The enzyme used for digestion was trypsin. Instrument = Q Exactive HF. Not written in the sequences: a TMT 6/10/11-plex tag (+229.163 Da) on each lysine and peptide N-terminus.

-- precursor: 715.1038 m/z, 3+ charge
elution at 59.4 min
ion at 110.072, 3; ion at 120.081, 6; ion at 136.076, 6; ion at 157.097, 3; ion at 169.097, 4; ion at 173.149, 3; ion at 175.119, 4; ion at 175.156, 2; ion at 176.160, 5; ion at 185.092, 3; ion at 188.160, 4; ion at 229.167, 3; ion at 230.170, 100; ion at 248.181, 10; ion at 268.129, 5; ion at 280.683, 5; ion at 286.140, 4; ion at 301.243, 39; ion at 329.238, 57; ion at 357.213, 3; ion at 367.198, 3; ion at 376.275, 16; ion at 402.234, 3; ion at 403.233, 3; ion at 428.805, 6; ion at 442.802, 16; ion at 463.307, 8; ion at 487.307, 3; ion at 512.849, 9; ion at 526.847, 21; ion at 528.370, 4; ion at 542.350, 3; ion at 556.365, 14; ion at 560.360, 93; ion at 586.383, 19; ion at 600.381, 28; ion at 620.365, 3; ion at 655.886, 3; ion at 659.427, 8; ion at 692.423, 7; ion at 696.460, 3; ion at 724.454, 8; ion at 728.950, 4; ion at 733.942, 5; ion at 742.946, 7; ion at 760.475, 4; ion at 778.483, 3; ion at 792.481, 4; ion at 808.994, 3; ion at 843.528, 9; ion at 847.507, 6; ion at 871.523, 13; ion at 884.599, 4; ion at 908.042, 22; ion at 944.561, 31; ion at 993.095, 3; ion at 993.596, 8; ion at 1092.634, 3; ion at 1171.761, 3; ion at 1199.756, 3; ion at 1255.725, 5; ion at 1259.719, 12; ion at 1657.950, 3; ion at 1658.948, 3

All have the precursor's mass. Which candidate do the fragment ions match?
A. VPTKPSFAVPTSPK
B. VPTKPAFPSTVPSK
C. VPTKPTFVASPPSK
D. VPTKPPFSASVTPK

B (VPTKPAFPSTVPSK).

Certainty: 0.99
Peak labels: 376.275: y1; 463.307: y2; 560.360: y3; 280.683: y3^2; 659.427: y4; 760.475: y5; 847.507: y6; 944.561: y7; 1259.719: y10; 808.994: y11^2; 908.042: y13^2; 329.238: b1; 884.599: b4; 442.802: b4^2; 526.847: b6^2; 1199.756: b7; 600.381: b7^2; 692.423: b9^2; 742.946: b10^2; 792.481: b11^2; 542.350: y3-H2O; 733.942: b10-H2O^2; 301.243: a1; 1171.761: a7; 157.097: PS-CO internal; 169.097: PA internal; 185.092: PS internal; 268.129: PST-H2O internal; 286.140: PST internal; 556.365: PTK internal; 724.454: PTKPA internal; 871.523: PTKPAF internal; 120.081: imm F; 230.170: cleaved tag